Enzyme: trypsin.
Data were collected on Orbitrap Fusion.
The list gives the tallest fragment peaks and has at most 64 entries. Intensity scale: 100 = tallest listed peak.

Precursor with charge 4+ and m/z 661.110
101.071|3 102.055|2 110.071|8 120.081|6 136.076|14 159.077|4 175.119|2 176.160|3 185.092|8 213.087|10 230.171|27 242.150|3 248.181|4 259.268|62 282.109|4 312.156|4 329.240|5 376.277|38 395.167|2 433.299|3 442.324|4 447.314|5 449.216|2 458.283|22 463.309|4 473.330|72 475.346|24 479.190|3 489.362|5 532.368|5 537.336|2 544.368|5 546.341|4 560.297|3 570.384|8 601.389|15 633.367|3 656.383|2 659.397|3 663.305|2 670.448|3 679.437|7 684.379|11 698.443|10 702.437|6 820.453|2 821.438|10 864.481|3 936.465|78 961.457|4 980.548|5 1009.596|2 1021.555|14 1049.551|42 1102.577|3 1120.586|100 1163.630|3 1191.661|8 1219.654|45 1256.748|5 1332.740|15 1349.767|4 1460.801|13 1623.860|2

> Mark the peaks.
376.277 (y1); 473.330 (y2); 544.368 (y3); 601.389 (y4); 702.437 (y5); 458.283 (b2); 684.379 (b4); 821.438 (b5); 936.465 (b6); 1049.551 (b7); 1120.586 (b8); 1219.654 (b9); 1332.740 (b10); 1460.801 (b11); 1623.860 (b12); 1163.630 (y10-H2O); 1102.577 (b8-H2O); 656.383 (a4); 1021.555 (a7); 1191.661 (a9); 159.077 (internal TG); 185.092 (internal DP-CO); 213.087 (internal DP); 242.150 (internal LQ); 479.190 (internal DPEH); 101.071 (imm Q); 102.055 (imm E); 110.071 (imm H); 136.076 (imm Y); 230.171 (cleaved tag)

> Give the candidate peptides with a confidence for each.
(tmt)-IDPEHDIAVLQYTGGTTGAPK(tmt)
Confidence: secure

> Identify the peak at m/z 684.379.
It is b4 at m/z 684.379: the first 4 residues (IDPE), charge 1+.

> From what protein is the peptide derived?
Long-chain-fatty-acid--CoA ligase (lcfA, P94547), residues 202 to 222.

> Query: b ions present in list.
b2, b4, b5, b6, b7, b8, b9, b10, b11 and b12.